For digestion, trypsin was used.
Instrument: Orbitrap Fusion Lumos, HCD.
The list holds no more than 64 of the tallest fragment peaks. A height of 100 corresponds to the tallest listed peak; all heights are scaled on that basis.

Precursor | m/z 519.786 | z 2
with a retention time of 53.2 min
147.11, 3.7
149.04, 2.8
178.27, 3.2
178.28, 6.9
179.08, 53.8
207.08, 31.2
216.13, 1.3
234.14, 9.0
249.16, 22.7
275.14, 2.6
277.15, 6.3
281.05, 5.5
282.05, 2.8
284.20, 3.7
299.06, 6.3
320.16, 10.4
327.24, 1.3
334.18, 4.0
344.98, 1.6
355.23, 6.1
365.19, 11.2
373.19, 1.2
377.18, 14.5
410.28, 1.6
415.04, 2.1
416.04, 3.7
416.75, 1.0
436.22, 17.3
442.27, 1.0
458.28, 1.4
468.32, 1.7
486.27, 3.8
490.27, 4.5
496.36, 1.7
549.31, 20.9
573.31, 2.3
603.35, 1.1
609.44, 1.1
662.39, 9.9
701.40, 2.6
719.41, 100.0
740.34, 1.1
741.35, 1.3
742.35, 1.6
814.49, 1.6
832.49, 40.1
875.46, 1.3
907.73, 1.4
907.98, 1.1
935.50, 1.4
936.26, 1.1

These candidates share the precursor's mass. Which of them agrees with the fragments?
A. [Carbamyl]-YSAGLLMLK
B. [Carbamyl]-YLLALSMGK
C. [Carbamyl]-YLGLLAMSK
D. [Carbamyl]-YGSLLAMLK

Best fit: C

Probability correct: 90%
Fragment ions: 147.11: y_1, 234.14: y_2, 365.19: y_3, 436.22: y_4, 549.31: y_5, 662.39: y_6, 719.41: y_7, 832.49: y_8, 416.75: y_8++, 207.08: b_1, 320.16: b_2, 377.18: b_3, 490.27: b_4, 603.35: b_5, 216.13: y_2-H2O, 701.40: y_7-H2O, 814.49: y_8-H2O, 179.08: a_1, 284.20: internal LGL, 355.23: internal GLLA